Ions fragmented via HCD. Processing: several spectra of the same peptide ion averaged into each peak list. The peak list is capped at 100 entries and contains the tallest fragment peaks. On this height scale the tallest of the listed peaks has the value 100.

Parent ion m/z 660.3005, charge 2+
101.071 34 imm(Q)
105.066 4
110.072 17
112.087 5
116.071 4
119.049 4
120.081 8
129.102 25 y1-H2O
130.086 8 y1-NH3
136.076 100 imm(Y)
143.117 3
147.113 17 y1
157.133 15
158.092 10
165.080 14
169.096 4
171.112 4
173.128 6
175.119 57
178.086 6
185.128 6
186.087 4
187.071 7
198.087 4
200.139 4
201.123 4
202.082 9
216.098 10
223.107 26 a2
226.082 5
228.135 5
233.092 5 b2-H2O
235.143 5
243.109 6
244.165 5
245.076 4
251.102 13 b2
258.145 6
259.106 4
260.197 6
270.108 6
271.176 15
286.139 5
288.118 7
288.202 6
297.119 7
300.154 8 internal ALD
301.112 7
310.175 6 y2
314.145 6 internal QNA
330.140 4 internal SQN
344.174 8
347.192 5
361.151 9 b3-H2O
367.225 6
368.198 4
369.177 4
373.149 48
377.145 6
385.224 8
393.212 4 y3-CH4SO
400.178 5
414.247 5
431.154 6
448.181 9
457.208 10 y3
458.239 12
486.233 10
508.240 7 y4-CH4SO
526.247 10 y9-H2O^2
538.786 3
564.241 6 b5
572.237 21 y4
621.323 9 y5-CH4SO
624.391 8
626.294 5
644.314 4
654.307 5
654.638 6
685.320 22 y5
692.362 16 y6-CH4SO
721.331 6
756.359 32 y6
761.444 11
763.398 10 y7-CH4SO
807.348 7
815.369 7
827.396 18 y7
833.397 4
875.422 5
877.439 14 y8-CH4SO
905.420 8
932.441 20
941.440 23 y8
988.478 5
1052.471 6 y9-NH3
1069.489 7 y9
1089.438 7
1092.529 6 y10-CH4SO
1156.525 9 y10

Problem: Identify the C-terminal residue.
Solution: Lysine (K).

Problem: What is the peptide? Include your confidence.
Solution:
- YSQNAALDM[Oxidation]YK - 99%

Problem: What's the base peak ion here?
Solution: Peak at m/z 136.076, assigned imm(Y): the immonium ion of tyrosine.

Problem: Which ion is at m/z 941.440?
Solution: m/z 941.440 is identified as y8, representing the last 8 residues (NAALDMYK), charge 1+.

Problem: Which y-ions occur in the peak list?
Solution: y1, y2, y3, y4, y5, y6, y7, y8, y9 and y10.

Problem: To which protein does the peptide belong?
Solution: Fumarate hydratase class I, anaerobic (fumB, P14407), residues 146 to 156.